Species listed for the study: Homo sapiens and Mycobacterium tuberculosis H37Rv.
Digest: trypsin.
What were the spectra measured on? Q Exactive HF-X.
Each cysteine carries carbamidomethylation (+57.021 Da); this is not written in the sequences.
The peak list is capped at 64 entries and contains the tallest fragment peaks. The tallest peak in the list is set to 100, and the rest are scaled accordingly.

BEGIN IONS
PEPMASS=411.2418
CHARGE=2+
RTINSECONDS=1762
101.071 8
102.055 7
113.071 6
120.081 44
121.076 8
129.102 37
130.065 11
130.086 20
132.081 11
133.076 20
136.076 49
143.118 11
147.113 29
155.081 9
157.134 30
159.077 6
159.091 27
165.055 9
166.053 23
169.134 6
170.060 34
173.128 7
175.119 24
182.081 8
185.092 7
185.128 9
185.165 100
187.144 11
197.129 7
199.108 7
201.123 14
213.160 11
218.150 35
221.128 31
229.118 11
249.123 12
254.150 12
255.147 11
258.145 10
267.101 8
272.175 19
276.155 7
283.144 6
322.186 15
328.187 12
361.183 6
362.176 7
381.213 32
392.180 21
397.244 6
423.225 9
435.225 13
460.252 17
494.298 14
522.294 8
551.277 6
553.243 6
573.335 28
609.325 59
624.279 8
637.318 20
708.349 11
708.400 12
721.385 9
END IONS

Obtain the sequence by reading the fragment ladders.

A neutral mass of 820.469 Da follows from the precursor at m/z 411.2418 with charge 2+.

The y ladder begins at 19.018 (water plus a proton) and is read from the C-terminus:
y1 147.113: +128.095 = K
y2 218.150: +71.037 = A
y3 381.213: +163.063 = Y
y4 494.298: +113.085 = L/I
y5 609.325: +115.027 = D
y6 708.400: +99.075 = V
Step from the final y ion to the whole peptide (MH+): 113.08 = L/I

b series, N-terminal residue first, counted from a proton (1.007):
b2 213.160: +212.153 = a gap (could be L/I + V, in either order)
b3 328.187: +115.027 = D

The matched sequence, LVDLYAK, has a theoretical mass of 820.469 Da. These steps cannot tell L from I.

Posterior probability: 0.99
Peak labels: {"185.165": "a2+", "609.325": "y5+", "136.076": "imm. Y", "129.102": "y1-H2O+", "218.150": "y2+", "381.213": "y3+", "147.113": "y1+", "392.180": "DLY internal", "130.086": "y1-NH3+", "201.123": "y2-NH3+", "494.298": "y4+", "328.187": "b3+", "708.400": "y6+", "213.160": "b2+"}